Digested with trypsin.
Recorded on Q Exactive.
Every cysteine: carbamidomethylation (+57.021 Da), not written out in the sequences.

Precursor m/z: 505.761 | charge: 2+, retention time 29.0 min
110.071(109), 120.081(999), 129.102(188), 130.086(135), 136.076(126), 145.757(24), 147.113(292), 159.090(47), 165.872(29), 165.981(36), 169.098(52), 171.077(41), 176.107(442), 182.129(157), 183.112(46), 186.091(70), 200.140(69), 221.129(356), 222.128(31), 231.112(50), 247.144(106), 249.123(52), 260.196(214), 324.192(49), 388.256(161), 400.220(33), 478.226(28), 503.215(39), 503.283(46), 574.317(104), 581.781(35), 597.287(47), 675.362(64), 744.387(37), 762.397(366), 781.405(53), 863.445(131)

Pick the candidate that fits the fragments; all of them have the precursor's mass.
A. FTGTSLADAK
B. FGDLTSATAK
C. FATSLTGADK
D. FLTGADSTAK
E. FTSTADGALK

E

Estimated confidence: confident, 99%
Annotated peaks: 120.081 (immonium F); 129.102 (y1-H2O); 130.086 (y1-NH3); 147.113 (y1); 221.129 (a2); 231.112 (b2-H2O); 249.123 (b2); 260.196 (y2); 388.256 (y4); 503.283 (y5); 574.317 (y6); 675.362 (y7); 744.387 (y8-H2O); 762.397 (y8); 863.445 (y9)